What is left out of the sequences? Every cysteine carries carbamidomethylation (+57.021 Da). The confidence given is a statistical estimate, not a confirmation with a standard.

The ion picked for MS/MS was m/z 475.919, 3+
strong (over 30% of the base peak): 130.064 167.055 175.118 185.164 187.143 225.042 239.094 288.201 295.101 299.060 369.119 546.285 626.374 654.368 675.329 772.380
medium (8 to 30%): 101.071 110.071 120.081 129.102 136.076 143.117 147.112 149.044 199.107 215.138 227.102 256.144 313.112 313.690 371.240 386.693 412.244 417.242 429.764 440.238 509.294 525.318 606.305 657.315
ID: TLRPWPEEEIR
ID confidence: 99%
Close rivals: n/a
Modifications: none | Formula: C64H100N18O19 | Calculated monoisotopic mass: 1424.7412 Da | Protein match: Pyruvate:ferredoxin oxidoreductase alpha subunit (porA, A0A0K2G8Q9) | Residues: 322-332 | Protein's organism: Nitrospira moscoviensis | Neutral mass: 1424.735 Da | Stretches of unproven order: T1-L2, P4-W5
Labelled peaks: 175.118 y1, 187.143 a2, 199.107 int PE-CO, 215.138 b2, 227.102 int PE, 288.201 y2, 371.240 b3, 386.693 y6^2+, 417.242 y3, 440.238 int RPW, 546.285 y4, 606.305 y9^2+, 626.374 a5, 654.368 b5, 657.315 y5-H2O, 675.329 y5, 772.380 y6

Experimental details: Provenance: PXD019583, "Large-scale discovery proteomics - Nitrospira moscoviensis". The sample is from Nitrospira moscoviensis. Sample conditions: run type: fraction series; strain: M-1; genome: NZ_CP011801.1; material: cells; medium: NOB mineral salts medium with nitrite; setting: membrane bioreactor, steady state; extract: soluble protein fraction, high pH reversed-phase fractionated; fraction: high pH fraction 4. Cleavage enzyme: trypsin. The experiment used Q Exactive as its mass spectrometer.